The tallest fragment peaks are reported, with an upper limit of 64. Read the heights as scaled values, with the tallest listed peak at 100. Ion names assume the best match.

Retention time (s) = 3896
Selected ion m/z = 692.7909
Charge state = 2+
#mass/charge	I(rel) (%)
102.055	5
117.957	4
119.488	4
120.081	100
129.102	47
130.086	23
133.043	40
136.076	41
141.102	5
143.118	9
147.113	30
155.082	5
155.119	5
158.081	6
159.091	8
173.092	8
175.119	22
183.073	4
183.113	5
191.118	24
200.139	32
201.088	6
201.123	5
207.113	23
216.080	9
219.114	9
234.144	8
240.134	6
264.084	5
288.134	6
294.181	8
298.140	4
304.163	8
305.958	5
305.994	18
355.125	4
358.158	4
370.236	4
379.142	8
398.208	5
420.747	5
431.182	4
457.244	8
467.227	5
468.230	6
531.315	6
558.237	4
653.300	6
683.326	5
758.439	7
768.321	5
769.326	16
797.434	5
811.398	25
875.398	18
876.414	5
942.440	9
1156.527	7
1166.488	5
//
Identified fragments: 147.11 y(1), 294.18 y(2), 457.24 y(3), 875.40 y(7), 1166.49 y(9), 219.11 b(2), 379.14 b(3), 129.10 y(1)-H2O, 130.09 y(1)-NH3, 811.40 y(7)-CH4SO, 942.44 y(8)-CH4SO, 191.12 a(2), 120.08 F immonium, 133.04 C(cam) immonium, 136.08 Y immonium
Interpretation: FAC[+57.0215]MGM[+15.9949]VDYFK
Estimated confidence: secure, 98%
Alternative assignments: none
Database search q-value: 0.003
Source protein: GTP cyclohydrolase 1 type 2 homolog (CD630_06720, Q189L6)

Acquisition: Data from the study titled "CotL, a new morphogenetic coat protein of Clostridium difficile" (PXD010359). Biological source: Clostridioides difficile 630. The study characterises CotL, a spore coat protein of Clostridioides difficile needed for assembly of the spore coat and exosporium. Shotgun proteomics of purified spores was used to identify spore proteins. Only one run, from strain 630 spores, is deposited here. Digested with trypsin. Precursors were fragmented using HCD; instrument: Q Exactive HF.